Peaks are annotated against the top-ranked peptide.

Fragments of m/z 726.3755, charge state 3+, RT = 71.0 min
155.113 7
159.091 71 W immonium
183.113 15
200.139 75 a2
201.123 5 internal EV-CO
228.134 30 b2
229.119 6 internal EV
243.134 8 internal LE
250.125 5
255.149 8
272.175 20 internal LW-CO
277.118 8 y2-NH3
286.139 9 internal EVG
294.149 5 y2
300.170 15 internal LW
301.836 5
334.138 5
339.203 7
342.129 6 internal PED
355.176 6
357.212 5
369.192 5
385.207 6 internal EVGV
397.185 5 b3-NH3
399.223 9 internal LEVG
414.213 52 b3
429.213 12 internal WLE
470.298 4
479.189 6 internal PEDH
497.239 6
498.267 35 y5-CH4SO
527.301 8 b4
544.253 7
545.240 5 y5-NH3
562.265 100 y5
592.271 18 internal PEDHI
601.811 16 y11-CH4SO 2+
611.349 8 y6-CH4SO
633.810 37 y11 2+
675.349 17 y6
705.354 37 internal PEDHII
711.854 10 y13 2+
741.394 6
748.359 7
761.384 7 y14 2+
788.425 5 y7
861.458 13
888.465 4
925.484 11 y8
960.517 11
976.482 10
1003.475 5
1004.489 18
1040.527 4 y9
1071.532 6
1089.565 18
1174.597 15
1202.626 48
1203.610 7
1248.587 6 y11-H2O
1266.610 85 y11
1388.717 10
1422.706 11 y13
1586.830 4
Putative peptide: NLWLEVGVPEDHIIPGNM[+15.9949]K
Confidence: very high
Molecular formula: C98H153N25O29S
Mass error: +2.8 ppm
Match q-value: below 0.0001
Taxon: Sordaria macrospora
Measured neutral mass: 2176.105 Da

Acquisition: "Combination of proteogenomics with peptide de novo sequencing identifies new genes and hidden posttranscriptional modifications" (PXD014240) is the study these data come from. The analysed material came from Sordaria macrospora. Sample conditions: strain: R19027 (wild type); genotype: wild type; genome: PRJNA391581; material: mycelium; time: 7 days; medium: BMM liquid medium; method: trypsin digestion, pH 8. Protein cleavage by trypsin.